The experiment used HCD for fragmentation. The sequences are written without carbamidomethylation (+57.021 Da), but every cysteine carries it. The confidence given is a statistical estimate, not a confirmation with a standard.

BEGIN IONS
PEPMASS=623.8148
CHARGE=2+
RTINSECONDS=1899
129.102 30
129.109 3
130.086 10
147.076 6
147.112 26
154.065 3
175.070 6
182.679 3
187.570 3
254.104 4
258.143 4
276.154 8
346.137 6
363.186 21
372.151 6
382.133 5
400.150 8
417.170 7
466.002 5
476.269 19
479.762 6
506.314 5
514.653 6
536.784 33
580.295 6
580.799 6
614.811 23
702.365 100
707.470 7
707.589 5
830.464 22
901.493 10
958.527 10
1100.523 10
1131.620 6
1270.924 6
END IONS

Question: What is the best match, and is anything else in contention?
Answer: SSNGAKPELSEK
Est. probability: 0.99
Alternative assignments: none

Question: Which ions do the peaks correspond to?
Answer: y1-H2O = 129.102, y1-NH3 = 130.086, a2 = 147.076, y1 = 147.112, b2 = 175.070, y2-H2O = 258.143, y2 = 276.154, b4 = 346.137, y3 = 363.186, b5-NH3 = 400.150, b5 = 417.170, y4 = 476.269, y9++ = 479.762, y10++ = 536.784, y11++ = 580.295, y11++ isotope = 580.799, precursor-H2O++ = 614.811, y6 = 702.365, y7 = 830.464, y8 = 901.493, y9 = 958.527, b11 = 1100.523

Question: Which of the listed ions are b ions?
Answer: b2, b4, b5 and b11.